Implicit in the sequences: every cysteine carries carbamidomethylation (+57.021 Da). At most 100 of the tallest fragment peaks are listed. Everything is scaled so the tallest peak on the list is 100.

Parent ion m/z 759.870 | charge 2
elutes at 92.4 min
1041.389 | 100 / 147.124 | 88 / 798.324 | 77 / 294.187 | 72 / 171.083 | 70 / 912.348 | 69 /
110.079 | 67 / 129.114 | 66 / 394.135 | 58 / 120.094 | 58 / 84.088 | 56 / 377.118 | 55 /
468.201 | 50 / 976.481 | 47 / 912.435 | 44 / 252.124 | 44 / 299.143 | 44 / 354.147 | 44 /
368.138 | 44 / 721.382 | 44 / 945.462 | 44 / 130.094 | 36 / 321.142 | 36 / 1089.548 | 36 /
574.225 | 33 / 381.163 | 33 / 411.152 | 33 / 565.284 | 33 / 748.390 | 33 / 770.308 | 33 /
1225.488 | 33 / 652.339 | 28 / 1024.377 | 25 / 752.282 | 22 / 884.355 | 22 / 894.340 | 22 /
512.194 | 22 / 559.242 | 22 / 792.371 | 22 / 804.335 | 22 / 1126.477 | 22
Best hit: (-17.03)-QNQGYSHNEIAFK
Confidence in the match: 95%
Modifications: cyclisation to pyroglutamate on the N-terminus; Calculated mass: 1517.6899 Da; Bonds covered: 6 of 12; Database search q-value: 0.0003; Taxon: Helicobacter pylori
Matched peaks: 294.19 (y2); 354.15 (b3); 394.14 (b4-NH3); 512.19 (b9-H2O²⁺); 574.23 (b5); 721.38 (y6); 798.32 (b7); 884.36 (a8); 894.34 (b8-H2O); 912.35 (b8); 945.46 (y8); 1024.38 (b9-NH3); 1041.39 (b9)

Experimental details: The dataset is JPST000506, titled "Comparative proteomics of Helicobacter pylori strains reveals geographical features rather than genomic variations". Recorded for this sample: organism: Helicobacter pylori. Enzyme used for proteolysis: trypsin.